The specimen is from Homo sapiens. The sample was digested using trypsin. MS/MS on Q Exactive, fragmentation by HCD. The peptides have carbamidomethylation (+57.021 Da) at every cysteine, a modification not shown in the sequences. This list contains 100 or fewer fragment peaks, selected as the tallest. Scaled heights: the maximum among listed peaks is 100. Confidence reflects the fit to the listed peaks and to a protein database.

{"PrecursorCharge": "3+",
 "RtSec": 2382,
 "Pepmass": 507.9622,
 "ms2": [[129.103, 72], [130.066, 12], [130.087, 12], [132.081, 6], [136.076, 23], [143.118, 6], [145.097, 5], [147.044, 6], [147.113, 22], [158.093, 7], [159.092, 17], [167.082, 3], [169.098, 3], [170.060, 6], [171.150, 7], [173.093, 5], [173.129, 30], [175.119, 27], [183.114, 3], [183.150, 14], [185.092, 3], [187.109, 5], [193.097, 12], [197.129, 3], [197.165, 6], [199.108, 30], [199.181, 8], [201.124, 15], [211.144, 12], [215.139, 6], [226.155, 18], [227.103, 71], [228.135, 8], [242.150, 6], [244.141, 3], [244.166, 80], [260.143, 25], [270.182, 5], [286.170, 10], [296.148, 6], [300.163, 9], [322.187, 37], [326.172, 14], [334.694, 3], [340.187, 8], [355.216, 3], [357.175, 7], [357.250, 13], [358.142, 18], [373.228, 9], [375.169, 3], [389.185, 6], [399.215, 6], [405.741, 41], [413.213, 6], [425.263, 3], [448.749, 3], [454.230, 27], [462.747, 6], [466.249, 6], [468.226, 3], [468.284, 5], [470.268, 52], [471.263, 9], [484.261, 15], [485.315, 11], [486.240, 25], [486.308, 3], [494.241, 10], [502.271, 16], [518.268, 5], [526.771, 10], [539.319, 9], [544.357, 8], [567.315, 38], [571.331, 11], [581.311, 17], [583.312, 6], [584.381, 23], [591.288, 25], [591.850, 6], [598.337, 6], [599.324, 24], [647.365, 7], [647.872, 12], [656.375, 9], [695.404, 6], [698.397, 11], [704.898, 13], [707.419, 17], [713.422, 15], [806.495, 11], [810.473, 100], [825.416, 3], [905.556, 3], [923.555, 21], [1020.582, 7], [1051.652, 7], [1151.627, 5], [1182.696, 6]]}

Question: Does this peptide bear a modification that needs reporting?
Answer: No reportable modification.

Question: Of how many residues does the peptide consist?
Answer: The peptide is 13 residues long.

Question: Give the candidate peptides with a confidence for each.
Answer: LPEMKLPEVQLPK
ID confidence: confident, 99%
Lower-ranked matches: n/a

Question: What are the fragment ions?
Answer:
y7 810.473
y2 244.166
y1-H2O 129.103
y12^3+ 470.268
y7^2+ 405.741
internal PEVQL 567.315
internal PEVQ 454.230
internal PEMK 486.240
b5 599.324
y5 584.381
y1 147.113
y8 923.555
y2-H2O 226.155
internal PEM 358.142
b5-H2O 581.311
internal EMKL 502.271
y6 713.422
a2 183.150
internal PEV 326.172
y3 357.250
y12^2+ 704.898
b2 211.144
y1-NH3 130.087
a5 571.331
y11^2+ 656.375
internal MKL 373.228
b5^2+ 300.163
b3 340.187
y11-H2O^2+ 647.365
y9 1051.652
internal EVQ 357.175
y10^2+ 591.850
y10 1182.696
internal EMK 389.185
y6-H2O 695.404
y4-NH3 468.284
y8-H2O 905.556